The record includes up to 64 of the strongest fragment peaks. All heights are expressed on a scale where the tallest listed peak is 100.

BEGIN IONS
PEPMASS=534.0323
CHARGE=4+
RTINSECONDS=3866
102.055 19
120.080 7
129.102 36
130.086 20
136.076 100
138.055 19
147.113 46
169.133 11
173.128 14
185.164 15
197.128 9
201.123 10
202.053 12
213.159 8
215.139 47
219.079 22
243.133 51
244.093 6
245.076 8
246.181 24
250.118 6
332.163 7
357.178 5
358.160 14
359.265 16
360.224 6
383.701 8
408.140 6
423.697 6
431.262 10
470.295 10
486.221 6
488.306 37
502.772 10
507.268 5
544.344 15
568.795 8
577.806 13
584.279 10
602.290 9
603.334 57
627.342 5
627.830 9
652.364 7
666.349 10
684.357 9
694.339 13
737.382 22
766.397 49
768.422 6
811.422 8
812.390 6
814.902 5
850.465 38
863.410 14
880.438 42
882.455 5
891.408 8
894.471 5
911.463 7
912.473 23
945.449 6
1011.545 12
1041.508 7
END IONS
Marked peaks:
* 102.055 = imm E
* 129.102 = y1-H2O
* 130.086 = y1-NH3
* 136.076 = imm Y
* 147.113 = y1
* 169.133 = internal-PV-CO
* 173.128 = internal-VT-CO
* 185.164 = internal-LV-CO
* 197.128 = internal-PV
* 201.123 = internal-VT
* 213.159 = internal-LV
* 215.139 = a2
* 243.133 = b2
* 244.093 = internal-EN
* 245.076 = internal-DE
* 246.181 = y2
* 357.178 = b3
* 358.160 = internal-DEL
* 359.265 = y3
* 383.701 = y6^2+
* 408.140 = internal-YDE
* 470.295 = y4-H2O
* 486.221 = b4
* 488.306 = y4
* 507.268 = y13^3+
* 568.795 = b10-H2O^2+
* 577.806 = b10^2+
* 603.334 = y5
* 627.342 = b11^2+
* 684.357 = b12^2+
* 766.397 = y6
* 814.902 = b14-NH3^2+
* 863.410 = y7-NH3
* 880.438 = y7
Match: IENEKDKPVTVNYDELVK
Confidence: confident
Competing matches: -
PTMs: none | Calculated mass: 2132.1001 Da | Matched intensity: 69%
Probable co-eluting peptide: AM(ox)LATDGFVK (2+, m/z 534.77): b2 219.079, b3 332.163, y6 666.349, y7 737.382, y8 850.465

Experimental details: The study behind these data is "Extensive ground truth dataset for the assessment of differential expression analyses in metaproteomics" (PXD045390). Digested with trypsin. Spectra from Orbitrap Exploris 480, fragmentation method HCD.